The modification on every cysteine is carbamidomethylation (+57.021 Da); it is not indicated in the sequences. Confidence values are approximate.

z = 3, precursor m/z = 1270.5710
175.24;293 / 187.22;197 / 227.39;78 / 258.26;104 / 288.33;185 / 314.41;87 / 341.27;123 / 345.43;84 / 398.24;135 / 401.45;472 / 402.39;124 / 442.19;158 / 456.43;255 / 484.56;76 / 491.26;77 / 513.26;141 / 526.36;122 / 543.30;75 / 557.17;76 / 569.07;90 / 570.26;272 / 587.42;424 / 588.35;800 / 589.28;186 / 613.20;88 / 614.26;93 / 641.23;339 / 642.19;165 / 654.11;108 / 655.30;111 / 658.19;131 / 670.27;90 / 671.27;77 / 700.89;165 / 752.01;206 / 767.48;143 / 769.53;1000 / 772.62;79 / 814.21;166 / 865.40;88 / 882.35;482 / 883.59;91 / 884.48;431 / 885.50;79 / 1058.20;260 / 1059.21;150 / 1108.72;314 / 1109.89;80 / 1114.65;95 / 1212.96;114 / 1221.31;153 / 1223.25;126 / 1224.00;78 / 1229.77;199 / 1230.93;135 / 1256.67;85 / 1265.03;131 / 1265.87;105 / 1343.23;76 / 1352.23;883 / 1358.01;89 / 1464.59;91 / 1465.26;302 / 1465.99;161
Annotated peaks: 175.24: y1 +R, 288.33: y2 +L, 401.45: y3 +L, 587.42: y4 +W, 884.48: y7 +PSL, 1114.65: y9 +TE, 1229.77: y10 +D, 1358.01: y11 +Q, 1058.20: y20(2+), 1223.25: y24(2+), 1464.59: y28(2+), 456.43: b4, 513.26: b5 +G, 570.26: b6 +G, 641.23: b7 +A, 769.53: b8 +Q, 882.35: b9 +I, 1108.72: b11 +PE, 865.40: b9-NH3, 1265.03: parent-H2O(3+), 402.39: y3+i, 642.19: b7+i, 885.50: y7+i, 1109.89: b11+i, 1230.93: y10+i
Match: DPDQGGAQIPEPCGTGDPGSAEASGTQDTEPSLWLLR, probability 99%
Elemental formula: C159H245N45O62S | Precursor mass error: -5.5 ppm | Matched intensity: 51% | Cleavages seen: 17 of 36 | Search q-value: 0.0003 | Protein's organism: Mus musculus | Measured neutral mass: 3808.691 Da | Order not fixed by the main ion series: D1-Q4, P10-E11, P12-C13, G14-D17, P18-T26, T29-E30, P31-L33

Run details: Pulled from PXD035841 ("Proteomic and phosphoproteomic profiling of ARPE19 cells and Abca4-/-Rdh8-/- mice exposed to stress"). The study covers Homo sapiens and Mus musculus. Enzymatic digestion was performed using trypsin. How were the spectra acquired? On Orbitrap Fusion Lumos, using HCD. MS2 resolution: low (0.5 m/z tolerance).